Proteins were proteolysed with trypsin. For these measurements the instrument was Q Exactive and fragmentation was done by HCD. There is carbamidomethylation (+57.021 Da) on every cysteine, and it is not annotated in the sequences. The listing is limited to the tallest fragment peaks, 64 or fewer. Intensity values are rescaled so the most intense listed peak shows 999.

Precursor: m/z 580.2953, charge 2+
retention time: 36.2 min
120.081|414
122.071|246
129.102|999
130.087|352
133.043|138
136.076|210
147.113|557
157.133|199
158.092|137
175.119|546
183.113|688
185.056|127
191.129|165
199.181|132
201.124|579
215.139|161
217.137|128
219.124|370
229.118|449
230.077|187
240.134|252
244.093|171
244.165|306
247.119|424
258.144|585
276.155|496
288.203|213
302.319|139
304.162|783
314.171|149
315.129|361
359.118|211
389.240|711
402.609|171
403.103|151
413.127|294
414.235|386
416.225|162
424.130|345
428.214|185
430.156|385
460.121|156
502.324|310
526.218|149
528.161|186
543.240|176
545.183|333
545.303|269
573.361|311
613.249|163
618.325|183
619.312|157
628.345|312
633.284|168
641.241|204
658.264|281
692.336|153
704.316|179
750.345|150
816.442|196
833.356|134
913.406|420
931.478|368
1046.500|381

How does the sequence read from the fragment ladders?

The neutral mass of the precursor (m/z 580.2953, 2+) is 1158.576 Da.

y ions read from the C-terminal end; the starting point is water plus a proton (19.018):
y1 147.113: +128.095 = K
y2 276.155: +129.042 = E
y3 389.240: +113.085 = L/I
y4 502.324: +113.084 = L/I
y5 573.361: +71.037 = A
y7 816.442: +243.081 = possibly D + Q, or E + N, or G + W (order not shown)
y8 931.478: +115.036 = D
y9 1046.500: +115.022 = D
Going from the last y ion to the whole peptide (MH+): 113.08 = L/I

Take a proton (1.007) as the start and read the b series from the N-terminus:
b2 229.118: +228.111 = possibly D + L/I, or E + V, or M + P (order not shown)
b(n) 658.264: +429.146 = residues not identified by this step

Sequence with mass gaps: LDD[243.081]ALLEK. Mass does not tell L from I, so L stands for either.

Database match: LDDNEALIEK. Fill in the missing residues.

The gap of 243.081 is NE, calculated 243.086.
The whole peptide comes to 1158.577 Da, against 1158.576 measured.

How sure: firm
What each peak is:
- 147.113: y(1) +K
- 276.155: y(2) +E
- 389.240: y(3) +I
- 502.324: y(4) +L
- 573.361: y(5) +A
- 816.442: y(7) +NE
- 931.478: y(8) +D
- 1046.500: y(9) +D
- 229.118: b(2) +LD
- 658.264: b(6)
- 129.102: y(1)-H2O
- 130.087: y(1)-NH3
- 258.144: y(2)-H2O
- 641.241: b(6)-NH3
- 201.124: a(2)
- 314.171: int. EAL
- 315.129: int. NEA
- 359.118: int. DNE
- 428.214: int. NEAL
- 430.156: int. DNEA